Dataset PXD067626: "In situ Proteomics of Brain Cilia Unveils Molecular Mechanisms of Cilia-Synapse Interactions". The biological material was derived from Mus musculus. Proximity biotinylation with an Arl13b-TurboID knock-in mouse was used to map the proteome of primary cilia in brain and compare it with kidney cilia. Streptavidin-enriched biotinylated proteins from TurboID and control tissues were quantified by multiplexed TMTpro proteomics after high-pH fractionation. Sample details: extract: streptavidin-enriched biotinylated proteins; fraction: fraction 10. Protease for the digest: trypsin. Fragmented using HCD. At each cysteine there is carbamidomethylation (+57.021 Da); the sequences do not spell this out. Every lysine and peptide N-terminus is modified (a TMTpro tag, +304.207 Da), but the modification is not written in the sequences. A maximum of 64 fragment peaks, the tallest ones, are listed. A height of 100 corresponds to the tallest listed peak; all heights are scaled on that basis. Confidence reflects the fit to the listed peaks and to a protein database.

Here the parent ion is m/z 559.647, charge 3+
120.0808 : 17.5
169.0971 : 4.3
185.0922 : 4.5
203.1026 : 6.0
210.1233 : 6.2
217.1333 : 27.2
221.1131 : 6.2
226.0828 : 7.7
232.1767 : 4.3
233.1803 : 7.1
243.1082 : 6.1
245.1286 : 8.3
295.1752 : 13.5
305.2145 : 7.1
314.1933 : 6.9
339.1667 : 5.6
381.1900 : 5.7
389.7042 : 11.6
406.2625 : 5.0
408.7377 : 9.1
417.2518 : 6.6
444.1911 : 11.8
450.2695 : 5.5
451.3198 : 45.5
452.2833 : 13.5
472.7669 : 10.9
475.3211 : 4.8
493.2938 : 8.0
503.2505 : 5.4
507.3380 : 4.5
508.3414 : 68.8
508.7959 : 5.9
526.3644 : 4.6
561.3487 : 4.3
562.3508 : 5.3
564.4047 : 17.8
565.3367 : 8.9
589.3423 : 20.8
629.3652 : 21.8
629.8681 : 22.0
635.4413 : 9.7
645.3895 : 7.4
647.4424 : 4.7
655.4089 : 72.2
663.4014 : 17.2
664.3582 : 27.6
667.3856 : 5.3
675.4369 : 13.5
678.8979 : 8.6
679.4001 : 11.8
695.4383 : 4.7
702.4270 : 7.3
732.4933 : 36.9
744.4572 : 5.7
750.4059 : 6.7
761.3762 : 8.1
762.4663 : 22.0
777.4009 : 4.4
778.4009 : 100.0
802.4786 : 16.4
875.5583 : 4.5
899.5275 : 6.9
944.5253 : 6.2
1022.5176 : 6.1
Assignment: TSGNNPFFGK (confidence 99%)
PTMs: only the fixed ones | Calculated monoisotopic mass: 1675.9179 Da | Share of listed intensity explained: 50% | Backbone bonds with an ion: 8 of 9 | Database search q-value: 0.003 | Protein match: Protein DOP1B (Dop1b, Q3UHQ6) | Location: 838-847 | Protein's organism: Mus musculus | Order not shown by the fragments: G3-N4
Fragment ions: {"451.3198": "y1", "508.3414": "y2", "655.4089": "y3", "802.4786": "y4", "899.5275": "y5", "450.2695": "y5^2+", "406.2625": "b1", "493.2938": "b2", "664.3582": "b4", "778.4009": "b5", "1022.5176": "b7", "761.3762": "b5-NH3", "750.4059": "a5", "217.1333": "internal PF-CO", "245.1286": "internal PF", "120.0808": "imm(F)", "305.2145": "cleaved tag"}